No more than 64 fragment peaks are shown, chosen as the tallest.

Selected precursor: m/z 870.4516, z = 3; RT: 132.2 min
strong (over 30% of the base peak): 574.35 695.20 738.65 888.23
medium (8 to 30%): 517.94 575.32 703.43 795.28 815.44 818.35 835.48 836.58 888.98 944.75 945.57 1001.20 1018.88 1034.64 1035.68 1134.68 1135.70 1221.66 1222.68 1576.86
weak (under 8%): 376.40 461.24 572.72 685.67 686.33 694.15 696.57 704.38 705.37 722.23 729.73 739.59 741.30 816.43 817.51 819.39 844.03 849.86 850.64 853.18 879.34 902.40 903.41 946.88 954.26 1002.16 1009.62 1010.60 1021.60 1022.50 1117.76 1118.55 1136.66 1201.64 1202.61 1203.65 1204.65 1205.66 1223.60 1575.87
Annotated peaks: 376.40 -> y1 +K(tmt), 574.35 -> y3 +PT, 703.43 -> y4 +E, 1034.64 -> y7 +PSF, 517.94 -> y7++, 695.20 -> y10++ +PEQ, 738.65 -> y11++ +S, 795.28 -> y12++ +L, 888.23 -> y14++ +GE, 944.75 -> y15++ +I, 1001.20 -> y16++ +L, 835.48 -> b7, 1021.60 -> b9 +GE, 1134.68 -> b10 +L, 1221.66 -> b11 +S, 1575.87 -> b14 +PEQ, 1018.88 -> b18++, 1117.76 -> b20++ +PT, 1203.65 -> b11-H2O, 1204.65 -> b11-NH3, 1009.62 -> b18-H2O++, 575.32 -> y3 M+1, 836.58 -> b7 M+1, 1035.68 -> y7 M+1, 1205.66 -> b11-NH3 M+1, 1222.68 -> b11 M+1
Peptide: YMNSLLIGELSPEQPSFEPTK(tmt) [near certain, 99%]
Mods: a TMT 6/10/11-plex tag on K21
Chemical formula: C115[13C]4H186N25[15N]O37S
Matched intensity: 71%
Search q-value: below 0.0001
Precursor neutral mass: 2608.333 Da

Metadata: Organism(s): Homo sapiens. Live SH-SY5Y cells treated with probe (5 µM) ± competitor (25 µM) 30 min; lysis, CuAAC click to biotin-azide, MeOH/CHCl3 precipitation, reduction/alkylation, streptavidin enrichment, on-bead trypsin digestion, TMT labelling, fractionation; Orbitrap Fusion Lumos. Experimental condition: strain: SH-SY5Y; material: cell lysate; extract: streptavidin enrichment of probe-labelled proteins. Proteins were proteolysed with trypsin. Recorded with CID fragmentation (instrument: Orbitrap Fusion Lumos). Fragment masses are of low resolution, good to about 0.5 m/z.